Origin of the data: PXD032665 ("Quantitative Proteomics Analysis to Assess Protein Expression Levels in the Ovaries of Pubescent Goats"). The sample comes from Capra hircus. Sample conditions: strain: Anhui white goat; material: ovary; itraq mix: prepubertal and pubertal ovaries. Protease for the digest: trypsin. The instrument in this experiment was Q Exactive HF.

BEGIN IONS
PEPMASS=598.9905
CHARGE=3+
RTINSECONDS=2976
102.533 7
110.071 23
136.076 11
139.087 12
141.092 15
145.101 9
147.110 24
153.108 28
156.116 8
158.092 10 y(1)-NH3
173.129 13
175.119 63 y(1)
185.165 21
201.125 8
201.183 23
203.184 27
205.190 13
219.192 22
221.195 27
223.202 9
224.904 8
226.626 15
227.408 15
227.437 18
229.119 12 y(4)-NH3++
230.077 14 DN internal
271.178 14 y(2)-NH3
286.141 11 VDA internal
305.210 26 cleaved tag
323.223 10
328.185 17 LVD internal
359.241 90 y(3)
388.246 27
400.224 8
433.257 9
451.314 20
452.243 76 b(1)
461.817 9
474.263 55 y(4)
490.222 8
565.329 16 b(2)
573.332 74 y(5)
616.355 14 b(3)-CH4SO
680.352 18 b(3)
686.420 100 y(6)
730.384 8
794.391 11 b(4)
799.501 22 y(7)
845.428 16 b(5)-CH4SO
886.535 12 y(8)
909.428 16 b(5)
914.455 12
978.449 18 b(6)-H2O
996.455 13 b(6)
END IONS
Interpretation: (+304.21)-M(+15.99)LDNDSILVDAIR
Estimated confidence: 99%
PTMs: an iTRAQ 8-plex tag on the N-terminus and oxidation on M1 | Molecular formula: C69[13C]7H131N20[15N]O26S | Precursor error: -0.2 ppm | Intensity explained: 60% | Bonds covered: 11 of 12 | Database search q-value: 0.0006 | Organism: Capra hircus | Precursor neutral mass: 1793.950 Da | Stretches of unproven order: A11-I12